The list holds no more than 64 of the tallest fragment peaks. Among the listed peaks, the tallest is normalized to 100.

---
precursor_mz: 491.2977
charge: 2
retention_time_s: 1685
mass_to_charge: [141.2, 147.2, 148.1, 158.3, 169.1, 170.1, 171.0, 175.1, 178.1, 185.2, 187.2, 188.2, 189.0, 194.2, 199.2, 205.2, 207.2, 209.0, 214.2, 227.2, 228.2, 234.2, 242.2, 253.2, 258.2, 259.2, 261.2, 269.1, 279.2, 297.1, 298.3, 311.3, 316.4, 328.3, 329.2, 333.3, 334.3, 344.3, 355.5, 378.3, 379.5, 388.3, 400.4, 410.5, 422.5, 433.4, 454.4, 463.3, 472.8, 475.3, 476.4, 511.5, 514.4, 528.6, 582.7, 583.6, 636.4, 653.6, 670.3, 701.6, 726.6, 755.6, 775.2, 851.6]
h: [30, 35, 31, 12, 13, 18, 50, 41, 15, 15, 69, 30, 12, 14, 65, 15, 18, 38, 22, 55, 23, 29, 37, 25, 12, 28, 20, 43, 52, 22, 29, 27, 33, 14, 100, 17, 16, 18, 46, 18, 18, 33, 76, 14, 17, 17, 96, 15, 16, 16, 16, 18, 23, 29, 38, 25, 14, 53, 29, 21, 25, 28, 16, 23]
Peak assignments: 175.1 -> y1; 329.2 -> y3; 400.4 -> y4; 528.6 -> y5; 755.6 -> y7; 378.3 -> y7^2; 227.2 -> b2; 355.5 -> b3; 454.4 -> b4; 653.6 -> b6; 158.3 -> y1-NH3; 214.2 -> y2-H2O; 311.3 -> y3-H2O; 851.6 -> y8-NH3; 636.4 -> b6-NH3; 199.2 -> a2
Putative peptide: LLQVQAPGR
Confidence: 0.98
Mods: none
Chemical formula: C43H76N14O12
Theoretical neutral mass: 980.5767 Da
Precursor mass error: +4.2 ppm
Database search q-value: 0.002
From protein: Dynein regulatory complex protein 10 (Iqcd, Q9D3V1)
Stretches of unproven order: P7-G8

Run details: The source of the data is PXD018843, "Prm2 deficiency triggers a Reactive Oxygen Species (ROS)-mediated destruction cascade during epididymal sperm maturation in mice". Origin (species): Mus musculus. enzyme=trypsin. Spectra were recorded on LTQ Orbitrap Elite using CID fragmentation. Fragment tolerance: 0.5 m/z.